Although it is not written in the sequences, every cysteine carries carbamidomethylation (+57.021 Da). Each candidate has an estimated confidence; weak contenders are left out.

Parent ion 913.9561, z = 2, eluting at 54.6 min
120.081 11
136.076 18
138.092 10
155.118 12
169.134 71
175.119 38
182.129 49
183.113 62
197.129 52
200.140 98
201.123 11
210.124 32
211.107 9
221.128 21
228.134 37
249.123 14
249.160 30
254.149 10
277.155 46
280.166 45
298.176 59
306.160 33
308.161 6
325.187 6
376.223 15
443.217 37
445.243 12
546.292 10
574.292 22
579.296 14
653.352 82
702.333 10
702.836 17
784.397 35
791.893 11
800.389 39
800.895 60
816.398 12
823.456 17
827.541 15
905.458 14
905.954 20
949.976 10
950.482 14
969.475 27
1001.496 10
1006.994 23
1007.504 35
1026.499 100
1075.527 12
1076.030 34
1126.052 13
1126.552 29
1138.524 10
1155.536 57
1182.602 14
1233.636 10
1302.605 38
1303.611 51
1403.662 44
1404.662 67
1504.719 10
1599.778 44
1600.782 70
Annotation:
175.12  y1
306.16  y2
443.22  y3
653.35  y5
784.40  y6
969.48  y8
1026.50  y9
1155.54  y10
1302.61  y11
1403.66  y12
702.33  y12++
1599.78  y14
800.39  y14++
228.13  b2
325.19  b3
1138.52  y10-NH3
210.12  b2-H2O
211.11  b2-NH3
308.16  b3-NH3
1504.72  b14-NH3
200.14  a2
169.13  int VP-CO
183.11  int VT-H2O
197.13  int VP
201.12  int VT
221.13  int TF-CO
249.12  int TF
280.17  int PVT-H2O
298.18  int PVT
445.24  int PVTF
574.29  int PVTFE
120.08  Imm-F
702.84  y12++ 13C
800.90  y14++ 13C
1303.61  y11 13C
1404.66  y12 13C
1600.78  y14 13C
Top hit: QVPVTFEGGQMPIHMR - very strong, 99%
Elemental formula: C80H127N23O22S2; Error: +0.5 ppm; Explained intensity: 74%; Cleavages seen: 12 of 15; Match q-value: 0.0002; Source protein: Large ribosomal subunit protein uL15 (rplO, P9WHD7); Location: 44-59; Stretches of unproven order: Q1-V2, G9-Q10, P12-I13

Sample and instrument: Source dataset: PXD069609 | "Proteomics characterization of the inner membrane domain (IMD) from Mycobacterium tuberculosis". Organism: Mycobacterium tuberculosis TBR27. The protease here was trypsin. MS instrument: Q Exactive.